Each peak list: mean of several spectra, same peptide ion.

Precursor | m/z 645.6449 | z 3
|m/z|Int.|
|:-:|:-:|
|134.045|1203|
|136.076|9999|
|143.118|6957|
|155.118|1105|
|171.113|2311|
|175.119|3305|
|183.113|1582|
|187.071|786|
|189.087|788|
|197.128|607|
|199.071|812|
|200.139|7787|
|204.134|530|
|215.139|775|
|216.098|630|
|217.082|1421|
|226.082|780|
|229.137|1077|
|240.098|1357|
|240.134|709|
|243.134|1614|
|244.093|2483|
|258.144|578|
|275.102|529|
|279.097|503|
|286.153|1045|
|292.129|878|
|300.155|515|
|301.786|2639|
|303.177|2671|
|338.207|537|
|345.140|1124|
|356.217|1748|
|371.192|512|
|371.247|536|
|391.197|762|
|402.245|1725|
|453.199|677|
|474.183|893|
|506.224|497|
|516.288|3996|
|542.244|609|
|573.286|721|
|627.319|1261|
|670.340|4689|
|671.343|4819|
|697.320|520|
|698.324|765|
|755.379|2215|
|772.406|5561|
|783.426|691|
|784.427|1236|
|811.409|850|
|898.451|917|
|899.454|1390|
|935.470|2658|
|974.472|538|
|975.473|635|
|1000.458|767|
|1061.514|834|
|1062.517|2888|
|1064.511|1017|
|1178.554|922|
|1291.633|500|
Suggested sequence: GISEQELNEYQQNVQR
Assignment confidence: secure
Other possibilities: none
Monoisotopic mass: 1933.9130 Da | Backbone bonds with an ion: 11 of 15 | Protein: Probable zinc protease PqqL (pqqL, P31828) | Protein positions: 850-865 | Organism: Escherichia coli
Identified fragments: y1 = 175.119, y2 = 303.177, y3 = 402.245, y4 = 516.288, y6 = 772.406, y7 = 935.470, y8 = 1064.511, y9 = 1178.554, y10 = 1291.633, b2 = 171.113, b3 = 258.144, b9 = 1000.458, y2-NH3 = 286.153, y5-NH3 = 627.319, y6-NH3 = 755.379, b3-H2O = 240.134, a2 = 143.118, SE-CO internal = 189.087, SE-H2O internal = 199.071, EL-CO internal = 215.139, NE-CO internal = 216.098, SE internal = 217.082, NE-H2O internal = 226.082, EL internal = 243.134, NE internal = 244.093, YQ internal = 292.129, SEQ internal = 345.140, QEL internal = 371.192, SEQE internal = 474.183, immonium Y = 136.076

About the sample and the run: Species sampled: Escherichia coli. Fragmentation mode: HCD.